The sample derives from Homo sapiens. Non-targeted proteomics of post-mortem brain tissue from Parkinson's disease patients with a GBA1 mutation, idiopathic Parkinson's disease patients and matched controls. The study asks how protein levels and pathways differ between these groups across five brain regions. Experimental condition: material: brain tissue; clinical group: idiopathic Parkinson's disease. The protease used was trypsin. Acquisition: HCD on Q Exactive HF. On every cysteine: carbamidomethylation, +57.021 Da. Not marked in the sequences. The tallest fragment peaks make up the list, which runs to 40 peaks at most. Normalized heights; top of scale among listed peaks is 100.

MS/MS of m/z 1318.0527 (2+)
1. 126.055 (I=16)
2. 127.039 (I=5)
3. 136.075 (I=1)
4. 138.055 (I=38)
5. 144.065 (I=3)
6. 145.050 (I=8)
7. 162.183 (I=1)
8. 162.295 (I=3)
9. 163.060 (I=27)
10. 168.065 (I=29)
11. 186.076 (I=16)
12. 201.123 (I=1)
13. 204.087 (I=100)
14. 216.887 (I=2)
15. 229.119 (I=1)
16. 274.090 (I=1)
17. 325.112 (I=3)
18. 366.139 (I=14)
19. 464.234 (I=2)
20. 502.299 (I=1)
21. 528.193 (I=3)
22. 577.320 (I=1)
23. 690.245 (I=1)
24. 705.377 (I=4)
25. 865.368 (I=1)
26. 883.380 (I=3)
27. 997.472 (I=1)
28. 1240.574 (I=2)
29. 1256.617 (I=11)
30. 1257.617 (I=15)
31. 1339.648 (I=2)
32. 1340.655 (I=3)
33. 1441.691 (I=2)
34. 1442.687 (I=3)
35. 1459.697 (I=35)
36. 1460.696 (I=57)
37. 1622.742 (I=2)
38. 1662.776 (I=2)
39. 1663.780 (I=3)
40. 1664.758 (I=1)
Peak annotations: HexNAc 204.09; Y1 isotope 1460.70; HexNAc fragment 138.06; Y1 1459.70; HexNAc-2H2O 168.07; HexNAc-H2O 186.08; Y0 isotope 1257.62; HexHexNAc 366.14; Y0 1256.62; HexNAc fragment 144.07; Hex2HexNAc 528.19; b8 883.38; Y2 isotope 1663.78; Y2 1662.78; y5 502.30; a2 201.12; b8-H2O 865.37; immonium Y 136.08; b2 229.12
Rank 1: DIYTFDGALN[Glycan:HexNAc2Hex6]K
Estimated probability: 0.90
Close rivals: n/a
Mods: an N-glycan of composition HexNAc2Hex6 on N10; Monoisotopic mass: 2634.0842 Da; Precursor mass error: +2.5 ppm; Share of listed intensity explained: 79%; Precursor neutral mass: 2634.091 Da